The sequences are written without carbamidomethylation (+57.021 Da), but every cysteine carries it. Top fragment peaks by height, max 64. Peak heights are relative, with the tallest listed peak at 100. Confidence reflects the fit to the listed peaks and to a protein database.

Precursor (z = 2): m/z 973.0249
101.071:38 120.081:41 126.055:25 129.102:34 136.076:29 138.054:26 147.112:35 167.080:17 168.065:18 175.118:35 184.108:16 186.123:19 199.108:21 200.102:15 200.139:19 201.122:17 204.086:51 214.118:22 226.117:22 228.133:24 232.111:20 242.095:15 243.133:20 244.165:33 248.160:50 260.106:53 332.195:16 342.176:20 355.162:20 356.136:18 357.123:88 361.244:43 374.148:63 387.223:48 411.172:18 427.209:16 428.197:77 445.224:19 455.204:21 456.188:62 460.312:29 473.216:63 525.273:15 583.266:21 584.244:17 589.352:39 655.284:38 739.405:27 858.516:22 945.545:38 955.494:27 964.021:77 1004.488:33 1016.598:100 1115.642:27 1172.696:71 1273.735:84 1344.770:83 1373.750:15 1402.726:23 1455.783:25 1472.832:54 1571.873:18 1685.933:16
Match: QMNVQATGVASGLVEVITK (confident, 99%)
Mods: none | Molecular formula: C83H145N23O28S | Intensity explained: 62% | Bonds covered: 12 of 18 | Observed mass: 1944.035 Da
What each peak is: {"101.07": "a1", "129.10": "y1-H2O", "147.11": "y1", "186.12": "internal NV-CO", "200.10": "internal QA", "200.14": "internal VQ-CO", "214.12": "internal NV", "228.13": "internal VQ", "232.11": "a2", "242.10": "b2-H2O", "248.16": "y2", "260.11": "b2", "342.18": "internal NVQ", "356.14": "b3-H2O", "357.12": "b3-NH3", "361.24": "y3", "374.15": "b3", "445.22": "a4", "455.20": "b4-H2O", "456.19": "b4-NH3", "460.31": "y4", "473.22": "b4", "583.27": "b5-H2O", "584.24": "b5-NH3", "589.35": "y5", "655.28": "b6-NH3", "964.02": "precursor-H2O++", "1016.60": "y10", "1172.70": "y12", "1273.74": "y13", "1344.77": "y14", "1472.83": "y15", "1685.93": "y17"}

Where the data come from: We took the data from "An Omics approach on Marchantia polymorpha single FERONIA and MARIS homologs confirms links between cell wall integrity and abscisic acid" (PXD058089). Organism: Marchantia polymorpha. Sample details: run type: fraction series; material: thallus with rhizoids; pooled conditions: Tak-1, Tak-2, Mpfer-1, Mpmri-1; extract: strong cation exchange fractionation; fraction: SCX fraction 5. Digested with trypsin. The fragmentation method was HCD, and the measurements were made on Q Exactive Plus.